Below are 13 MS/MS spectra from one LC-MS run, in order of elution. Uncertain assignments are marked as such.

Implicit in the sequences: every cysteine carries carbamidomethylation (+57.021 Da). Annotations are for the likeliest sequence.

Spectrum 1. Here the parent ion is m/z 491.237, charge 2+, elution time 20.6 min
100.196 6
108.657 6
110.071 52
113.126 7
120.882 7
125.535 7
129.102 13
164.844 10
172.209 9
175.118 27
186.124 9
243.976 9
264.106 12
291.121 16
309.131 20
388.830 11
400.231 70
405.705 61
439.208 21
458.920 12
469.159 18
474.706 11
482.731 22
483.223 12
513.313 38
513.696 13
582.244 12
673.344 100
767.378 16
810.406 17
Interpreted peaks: [(110.071, "H immonium"), (175.118, "y1"), (291.121, "b3-H2O"), (309.131, "b3"), (400.231, "y3"), (405.705, "y6 2+"), (469.159, "b4"), (482.731, "precursor-NH3 2+"), (513.313, "y4"), (582.244, "b5"), (673.344, "y5"), (810.406, "y6")]
Putative IDs:
* NGHCIPQR, firm, 99%
Elemental formula: C39H64N16O12S
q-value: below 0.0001
Protein: Sortilin-related receptor (SORL1, Q92673)
Residues: 1208-1215
Order taken from the database: N1-G2, P6-Q7

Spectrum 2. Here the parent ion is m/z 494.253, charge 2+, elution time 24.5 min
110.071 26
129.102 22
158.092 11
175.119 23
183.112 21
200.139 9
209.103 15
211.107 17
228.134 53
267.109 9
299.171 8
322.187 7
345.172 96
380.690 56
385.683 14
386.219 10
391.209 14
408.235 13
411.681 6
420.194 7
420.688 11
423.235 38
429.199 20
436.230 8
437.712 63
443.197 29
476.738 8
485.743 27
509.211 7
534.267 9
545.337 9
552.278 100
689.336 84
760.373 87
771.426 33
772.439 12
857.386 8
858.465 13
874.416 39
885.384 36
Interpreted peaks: [(110.071, "H immonium"), (158.092, "y1-NH3"), (175.119, "y1"), (200.139, "a2"), (209.103, "internal AH"), (211.107, "b2-NH3"), (228.134, "b2"), (267.109, "internal HE"), (299.171, "b3"), (322.187, "y2"), (345.172, "y5 2+"), (380.690, "y6 2+"), (408.235, "a4"), (423.235, "y3"), (429.199, "y7-NH3 2+"), (436.230, "b4"), (437.712, "y7 2+"), (485.743, "precursor-NH3 2+"), (534.267, "y4-H2O"), (552.278, "y4"), (689.336, "y5"), (760.373, "y6"), (857.386, "y7-NH3"), (874.416, "y7")]
Putative IDs:
* LNAHETFR, firm, 99%
Elemental formula: C43H66N14O13
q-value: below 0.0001
Protein: Integrin beta-8 (ITGB8, P26012)
Residues: 759-766
Order taken from the database: none

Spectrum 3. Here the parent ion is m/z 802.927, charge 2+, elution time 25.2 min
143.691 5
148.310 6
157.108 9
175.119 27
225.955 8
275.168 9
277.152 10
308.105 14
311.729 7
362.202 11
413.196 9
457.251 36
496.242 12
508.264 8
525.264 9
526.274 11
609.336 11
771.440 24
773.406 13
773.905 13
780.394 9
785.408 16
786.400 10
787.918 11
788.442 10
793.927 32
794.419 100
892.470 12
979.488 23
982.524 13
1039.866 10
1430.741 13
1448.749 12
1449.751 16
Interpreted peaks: [(157.108, "y1-H2O"), (175.119, "y1"), (526.274, "y11-H2O 2+"), (609.336, "y6-NH3"), (773.406, "b9-H2O"), (793.927, "precursor-H2O 2+"), (794.419, "precursor-NH3 2+"), (892.470, "b10"), (979.488, "b11"), (982.524, "y10"), (1430.741, "b16"), (1448.749, "y16"), (1449.751, "y16 isotope")]
Putative IDs:
* RPAGPGSPATSPPASVR, good, 90%
Elemental formula: C68H113N23O22
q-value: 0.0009
Protein: G-protein coupled receptor 143 (GPR143, P51810)
Residues: 53-69
Order taken from the database: P2-S7, P8-T10, P12-V16

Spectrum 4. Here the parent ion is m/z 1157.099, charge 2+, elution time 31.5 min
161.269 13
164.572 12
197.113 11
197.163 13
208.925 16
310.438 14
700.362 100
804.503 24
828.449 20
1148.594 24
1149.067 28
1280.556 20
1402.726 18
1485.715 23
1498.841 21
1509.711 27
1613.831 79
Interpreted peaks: [(700.362, "y6"), (804.503, "b7"), (1148.594, "precursor-NH3 2+"), (1498.841, "b13"), (1509.711, "y13"), (1613.831, "b14")]
Putative IDs:
* KLALQLHPDRNPDDPQAQEK, tentative, 60%

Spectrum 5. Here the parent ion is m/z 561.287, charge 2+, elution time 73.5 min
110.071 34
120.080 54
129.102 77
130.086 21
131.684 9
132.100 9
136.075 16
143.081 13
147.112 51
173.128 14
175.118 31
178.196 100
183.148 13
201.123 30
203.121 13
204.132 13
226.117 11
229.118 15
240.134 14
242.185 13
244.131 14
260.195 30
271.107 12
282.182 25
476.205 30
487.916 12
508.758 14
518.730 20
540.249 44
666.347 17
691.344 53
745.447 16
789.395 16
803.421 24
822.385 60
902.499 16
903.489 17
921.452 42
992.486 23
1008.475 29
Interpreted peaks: [(129.102, "y1-H2O"), (130.086, "y1-NH3"), (147.112, "y1"), (173.128, "a2"), (201.123, "b2"), (242.185, "y2-H2O"), (260.195, "y2"), (282.182, "b3-H2O"), (691.344, "y6"), (822.385, "y7"), (921.452, "y8"), (1008.475, "y9")]
Putative IDs:
* LSVMGCDVLK, firm, 99%
Elemental formula: C47H84N12O15S2
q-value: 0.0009
Protein: Melanotransferrin (MELTF, P08582)
Residues: 153-162
Order taken from the database: G5-V8

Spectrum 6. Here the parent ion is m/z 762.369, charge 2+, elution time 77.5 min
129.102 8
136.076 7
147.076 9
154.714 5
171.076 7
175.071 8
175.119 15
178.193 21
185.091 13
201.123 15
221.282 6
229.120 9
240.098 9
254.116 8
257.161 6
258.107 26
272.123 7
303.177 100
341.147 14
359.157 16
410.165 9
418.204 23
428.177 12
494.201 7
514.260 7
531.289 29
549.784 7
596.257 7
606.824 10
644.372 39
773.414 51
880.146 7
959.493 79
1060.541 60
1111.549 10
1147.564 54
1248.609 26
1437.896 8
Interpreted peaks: [(147.076, "a2"), (175.071, "b2"), (175.119, "y1"), (201.123, "internal LD-CO"), (229.120, "internal LD"), (258.107, "b3-H2O"), (303.177, "y2"), (359.157, "b4-H2O"), (418.204, "y3"), (514.260, "y4-NH3"), (531.289, "y4"), (644.372, "y5"), (773.414, "y6"), (959.493, "y7"), (1060.541, "y8"), (1147.564, "y9"), (1248.609, "y10")]
Putative IDs:
* SSTTSTWELLDQR, firm, 99%
Elemental formula: C64H102N18O25
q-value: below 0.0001
Protein: Probable cysteine--tRNA ligase, mitochondrial (CARS2, Q9HA77)
Residues: 544-556
Order taken from the database: none

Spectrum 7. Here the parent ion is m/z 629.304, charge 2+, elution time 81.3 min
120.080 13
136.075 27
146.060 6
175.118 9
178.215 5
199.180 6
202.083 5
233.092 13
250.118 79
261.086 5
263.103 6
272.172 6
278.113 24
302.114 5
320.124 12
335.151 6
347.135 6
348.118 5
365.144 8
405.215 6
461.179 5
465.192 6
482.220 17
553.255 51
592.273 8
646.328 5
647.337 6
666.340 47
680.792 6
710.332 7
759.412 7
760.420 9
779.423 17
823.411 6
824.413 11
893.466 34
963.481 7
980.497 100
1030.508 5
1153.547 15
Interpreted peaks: [(120.080, "F immonium"), (136.075, "Y immonium"), (175.118, "y1"), (202.083, "internal SN"), (250.118, "a2"), (261.086, "b2-NH3"), (278.113, "b2"), (335.151, "y2"), (347.135, "b3-H2O"), (348.118, "b3-NH3"), (365.144, "b3"), (461.179, "b4-H2O"), (465.192, "y3-NH3"), (482.220, "y3"), (553.255, "y4"), (592.273, "b5"), (666.340, "y5"), (779.423, "y6"), (893.466, "y7"), (963.481, "y8-NH3"), (980.497, "y8")]
Putative IDs:
* NYSNLLAFCR, firm, 99%
Elemental formula: C55H84N16O16S
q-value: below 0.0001
Protein: Metaxin-2 (MTX2, O75431)
Residues: 238-247
Order taken from the database: N1-Y2

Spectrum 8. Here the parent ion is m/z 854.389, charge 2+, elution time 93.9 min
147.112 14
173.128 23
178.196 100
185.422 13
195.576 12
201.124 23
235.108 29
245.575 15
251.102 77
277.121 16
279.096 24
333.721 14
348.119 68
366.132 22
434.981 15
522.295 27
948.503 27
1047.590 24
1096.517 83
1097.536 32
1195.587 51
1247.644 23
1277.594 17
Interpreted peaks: [(147.112, "y1"), (173.128, "internal VT-CO"), (201.124, "internal VT"), (235.108, "internal SF"), (251.102, "a2"), (277.121, "internal FE"), (279.096, "b2"), (348.119, "b3-H2O"), (366.132, "b3"), (522.295, "y4"), (1096.517, "y9"), (1195.587, "y10")]
Putative IDs:
* DYSFVTEENTFEVK, good, 90%
Elemental formula: C77H110N16O28
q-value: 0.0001
Protein: Tyrosine-protein phosphatase non-receptor type 13 (PTPN13, Q12923)
Residues: 1490-1503
Order taken from the database: D1-Y2, T6-T10, F11-V13

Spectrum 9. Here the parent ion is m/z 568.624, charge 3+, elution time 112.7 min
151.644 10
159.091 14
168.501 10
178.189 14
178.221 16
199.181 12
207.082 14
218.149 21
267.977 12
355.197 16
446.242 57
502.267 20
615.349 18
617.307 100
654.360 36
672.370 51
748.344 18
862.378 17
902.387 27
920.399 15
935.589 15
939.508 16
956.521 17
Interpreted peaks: [(218.149, "y2"), (355.197, "b4"), (446.242, "y4"), (502.267, "b5"), (615.349, "b6"), (617.307, "y6"), (654.360, "b7-H2O"), (672.370, "b7"), (748.344, "y7"), (902.387, "y9-NH3"), (956.521, "b10")]
Putative IDs:
* TPVGFIGLGNMGNPMAK, good, 95%
Elemental formula: C75H122N20O21S2
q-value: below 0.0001
Protein: 3-hydroxyisobutyrate dehydrogenase, mitochondrial (HIBADH, P31937)
Residues: 40-56
Order taken from the database: T1-G4, L8-N10, G12-N13, P14-M15, A16-K17

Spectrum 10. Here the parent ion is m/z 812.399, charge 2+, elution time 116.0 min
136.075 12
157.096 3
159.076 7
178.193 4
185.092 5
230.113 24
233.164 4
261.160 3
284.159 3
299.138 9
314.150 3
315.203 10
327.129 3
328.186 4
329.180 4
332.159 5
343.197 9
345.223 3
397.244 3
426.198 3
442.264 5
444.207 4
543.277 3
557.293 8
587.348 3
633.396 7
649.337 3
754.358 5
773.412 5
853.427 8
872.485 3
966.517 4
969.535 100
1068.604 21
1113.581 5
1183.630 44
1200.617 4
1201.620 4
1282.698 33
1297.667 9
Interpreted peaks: [(136.075, "Y immonium"), (299.138, "a2"), (327.129, "b2"), (557.293, "y9 2+"), (649.337, "y11 2+"), (754.358, "y6"), (853.427, "y7"), (966.517, "y8"), (1113.581, "y9"), (1200.617, "y10"), (1201.620, "y10 isotope"), (1297.667, "y11")]
Putative IDs:
* YYPSFIVSDLYEK, firm, 99%
Elemental formula: C79H110N14O23
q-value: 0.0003
Protein: Sorting nexin-25 (SNX25, Q9H3E2)
Residues: 387-399
Order taken from the database: S8-K13
Likely also present: TGAIVDVPVGEELLGR, 2+, precursor 812.95. Ions: b2 159.076, b3 230.113, b4 343.197, y3 345.223, b5 442.264, y5 587.348, y7 773.412, y8 872.485, y9 969.535, y10 1068.604, y11 1183.630, y12 1282.698

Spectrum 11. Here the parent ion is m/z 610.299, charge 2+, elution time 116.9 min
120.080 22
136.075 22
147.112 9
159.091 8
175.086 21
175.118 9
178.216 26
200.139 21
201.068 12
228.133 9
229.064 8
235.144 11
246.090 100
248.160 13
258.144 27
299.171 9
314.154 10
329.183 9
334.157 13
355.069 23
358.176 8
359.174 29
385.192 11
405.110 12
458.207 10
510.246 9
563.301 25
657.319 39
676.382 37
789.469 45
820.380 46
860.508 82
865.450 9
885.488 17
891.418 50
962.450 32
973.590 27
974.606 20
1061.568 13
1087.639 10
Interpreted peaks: [(120.080, "F immonium"), (136.075, "Y immonium"), (175.118, "y1"), (258.144, "b3"), (329.183, "b4"), (458.207, "internal YFF"), (510.246, "y4"), (657.319, "y5"), (820.380, "y6"), (891.418, "y7"), (962.450, "y8")]
Putative IDs:
* SGLAAYFFMGR, firm, 99%
Elemental formula: C57H82N14O14S
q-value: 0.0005
Protein: CKLF-like MARVEL transmembrane domain-containing protein 6 (CMTM6, Q9NX76)
Residues: 23-33
Order taken from the database: S1-L3, F8-G10

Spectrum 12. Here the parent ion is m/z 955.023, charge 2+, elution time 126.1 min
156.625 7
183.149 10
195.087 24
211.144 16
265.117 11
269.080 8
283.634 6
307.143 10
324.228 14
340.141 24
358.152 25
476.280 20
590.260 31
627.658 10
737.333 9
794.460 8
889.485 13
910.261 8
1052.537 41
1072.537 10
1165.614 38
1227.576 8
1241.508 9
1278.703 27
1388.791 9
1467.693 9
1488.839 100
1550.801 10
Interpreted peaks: [(183.149, "internal PL-CO"), (211.144, "internal PL"), (265.117, "a2"), (324.228, "internal PLI"), (476.280, "y4"), (889.485, "y8"), (1052.537, "y9"), (1165.614, "y10"), (1278.703, "y11"), (1488.839, "y13")]
Putative IDs:
* EYKPLIIYNAIDSLTR, good, 90%
Elemental formula: C88H141N21O26
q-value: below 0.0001
Protein: Guanine nucleotide-binding protein G(z) subunit alpha (GNAZ, P19086)
Residues: 68-83
Order taken from the database: E1-K3, P4-L5, N9-D12, S13-R16

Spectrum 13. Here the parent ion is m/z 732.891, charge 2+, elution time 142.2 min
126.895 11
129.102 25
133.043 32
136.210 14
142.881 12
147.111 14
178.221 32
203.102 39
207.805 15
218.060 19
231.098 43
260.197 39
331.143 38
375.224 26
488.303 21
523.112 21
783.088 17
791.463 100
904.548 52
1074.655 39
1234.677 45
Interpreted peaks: [(129.102, "y1-H2O"), (133.043, "C(cam) immonium"), (147.111, "y1"), (203.102, "a2"), (218.060, "internal CG"), (231.098, "b2"), (260.197, "y2"), (331.143, "internal CGL"), (375.224, "y3"), (488.303, "y4"), (791.463, "y7"), (904.548, "y8"), (1074.655, "y10"), (1234.677, "y11")]
Putative IDs:
* TECGLLGFVLDLK, firm, 99%
Elemental formula: C66H109N15O20S
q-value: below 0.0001
Protein: Plasma membrane calcium-transporting ATPase 2 (ATP2B2, Q01814)
Residues: 569-581
Order taken from the database: T1-E2, G4-L5, G7-V9

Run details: The analysed material came from Homo sapiens. Recorded for this sample: material: retinal pigment epithelium, organelle-enriched fraction; clinical group: early AMD (Minnesota Grading System stage 2). For digestion, trypsin was used. Acquisition instrument: Orbitrap Fusion Lumos.